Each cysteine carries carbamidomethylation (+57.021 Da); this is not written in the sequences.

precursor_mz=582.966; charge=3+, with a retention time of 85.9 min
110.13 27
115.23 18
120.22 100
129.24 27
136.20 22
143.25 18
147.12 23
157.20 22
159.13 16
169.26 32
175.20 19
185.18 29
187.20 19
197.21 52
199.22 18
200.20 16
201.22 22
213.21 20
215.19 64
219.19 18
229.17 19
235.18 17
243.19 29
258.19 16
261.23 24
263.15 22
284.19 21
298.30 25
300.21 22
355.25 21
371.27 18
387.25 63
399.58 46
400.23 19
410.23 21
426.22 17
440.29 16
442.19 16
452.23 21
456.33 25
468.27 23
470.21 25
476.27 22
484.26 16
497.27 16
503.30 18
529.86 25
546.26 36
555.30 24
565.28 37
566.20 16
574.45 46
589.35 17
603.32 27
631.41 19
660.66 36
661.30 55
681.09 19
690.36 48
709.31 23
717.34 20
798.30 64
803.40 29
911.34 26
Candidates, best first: {"ELALDFFIHDGGVASR": "almost certain"}
Modified residues: none | Elemental formula: C79H119N21O24 | Theoretical neutral mass: 1745.8737 Da | Matched intensity: 34% | Cleavages seen: 10 of 15 | Observed mass: 1745.876 Da
What each peak is:
110.13,H immonium
120.22,F immonium
175.20,y1
215.19,a2
243.19,b2
399.58,y8++
456.33,y9++
529.86,y10++
546.26,y6
603.32,y11++
660.66,y12++
661.30,y7
717.34,y13++
798.30,y8
911.34,y9

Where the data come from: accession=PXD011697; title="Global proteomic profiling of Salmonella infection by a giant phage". The sample derives from Salmonella phage SPN3US. Sample details: material: cells; medium: M9CA medium with glucose. Peptides were generated by digestion with trypsin. The mass spectrometer used for acquisition was Orbitrap Fusion Lumos. Fragments were measured at unit resolution, so match them within 0.5 m/z.